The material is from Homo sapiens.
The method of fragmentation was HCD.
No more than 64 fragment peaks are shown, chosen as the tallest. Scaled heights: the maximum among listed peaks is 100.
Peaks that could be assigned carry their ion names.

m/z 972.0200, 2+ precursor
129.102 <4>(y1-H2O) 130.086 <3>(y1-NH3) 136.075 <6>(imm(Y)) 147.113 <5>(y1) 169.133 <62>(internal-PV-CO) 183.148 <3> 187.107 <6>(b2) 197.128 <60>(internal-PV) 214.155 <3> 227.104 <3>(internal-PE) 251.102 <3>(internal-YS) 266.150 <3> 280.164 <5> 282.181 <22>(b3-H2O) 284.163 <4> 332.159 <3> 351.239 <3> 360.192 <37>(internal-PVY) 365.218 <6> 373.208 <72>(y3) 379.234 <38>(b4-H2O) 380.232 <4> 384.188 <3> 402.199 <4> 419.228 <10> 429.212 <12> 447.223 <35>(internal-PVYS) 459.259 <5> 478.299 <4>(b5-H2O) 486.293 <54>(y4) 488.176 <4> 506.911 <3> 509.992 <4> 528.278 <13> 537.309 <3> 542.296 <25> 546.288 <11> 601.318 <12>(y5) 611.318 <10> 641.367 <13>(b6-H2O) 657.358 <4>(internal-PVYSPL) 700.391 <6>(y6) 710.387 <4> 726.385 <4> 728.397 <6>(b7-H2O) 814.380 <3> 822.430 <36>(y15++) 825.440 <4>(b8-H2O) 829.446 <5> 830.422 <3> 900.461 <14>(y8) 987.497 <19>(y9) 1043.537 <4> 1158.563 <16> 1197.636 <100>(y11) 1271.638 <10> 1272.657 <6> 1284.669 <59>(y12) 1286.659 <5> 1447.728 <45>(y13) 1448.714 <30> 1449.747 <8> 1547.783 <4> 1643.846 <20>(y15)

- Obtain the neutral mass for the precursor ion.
  1942.025 Da = 2 × (m/z − 1.00728).

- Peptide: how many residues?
  Residue count: 18.

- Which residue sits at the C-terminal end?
  K (lysine).

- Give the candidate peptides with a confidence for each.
  VSIPVYSPLSAEVDLPEK
Assignment confidence: 99%
Also possible: none found

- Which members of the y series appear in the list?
  y1, y3, y4, y5, y6, y8, y9, y11, y12, y13 and y15.

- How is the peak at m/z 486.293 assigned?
  m/z 486.293 corresponds to y4, i.e. the last 4 residues (LPEK), charge 1+.

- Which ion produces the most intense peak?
  The signal at m/z 1197.636 is annotated y11: the last 11 residues (PLSAEVDLPEK), charge 1+.